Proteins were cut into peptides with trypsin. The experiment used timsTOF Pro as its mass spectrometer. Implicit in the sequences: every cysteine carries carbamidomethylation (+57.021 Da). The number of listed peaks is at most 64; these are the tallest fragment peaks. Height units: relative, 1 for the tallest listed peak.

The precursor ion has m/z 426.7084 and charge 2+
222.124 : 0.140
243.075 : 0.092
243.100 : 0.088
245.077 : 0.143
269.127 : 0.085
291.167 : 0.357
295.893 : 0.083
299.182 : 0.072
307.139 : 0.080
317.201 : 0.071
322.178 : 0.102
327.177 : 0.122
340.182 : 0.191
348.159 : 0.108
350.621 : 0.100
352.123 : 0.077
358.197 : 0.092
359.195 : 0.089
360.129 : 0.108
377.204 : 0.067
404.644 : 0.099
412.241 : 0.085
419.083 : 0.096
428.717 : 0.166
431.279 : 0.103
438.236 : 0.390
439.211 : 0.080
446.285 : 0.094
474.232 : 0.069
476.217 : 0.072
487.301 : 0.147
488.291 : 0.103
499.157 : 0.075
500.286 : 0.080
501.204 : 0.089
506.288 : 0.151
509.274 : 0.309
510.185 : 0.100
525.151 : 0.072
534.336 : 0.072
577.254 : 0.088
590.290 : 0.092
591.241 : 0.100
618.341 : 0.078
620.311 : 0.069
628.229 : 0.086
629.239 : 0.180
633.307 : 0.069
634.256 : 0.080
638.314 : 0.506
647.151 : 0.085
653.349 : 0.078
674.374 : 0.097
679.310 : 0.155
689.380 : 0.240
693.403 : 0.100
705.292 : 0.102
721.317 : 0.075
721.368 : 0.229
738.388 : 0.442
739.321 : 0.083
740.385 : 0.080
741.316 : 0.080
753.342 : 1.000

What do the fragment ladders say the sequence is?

Precursor m/z 426.7084, charge 2+, neutral mass 851.402 Da.

Starting from water plus a proton (19.018), the y series reads from the C-terminus:
y 291.167: +272.149 = unidentified residues
y 438.236: +147.069 = F
y 509.274: +71.038 = A
y 638.314: +129.040 = E
y 753.342: +115.028 = D
How far from the last y ion to MH+? 99.07 = V

Sequence with mass gaps: VDEAF(272.149 Da).

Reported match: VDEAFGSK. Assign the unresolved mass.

272.149 = GSK (calculated 272.148)
Peptide mass: 851.402 Da (calculated).

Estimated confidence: almost certain
Peaks accounted for: 291.167 y3, 438.236 y4, 509.274 y5, 638.314 y6, 753.342 y7, 620.311 y6-18, 348.159 int EAF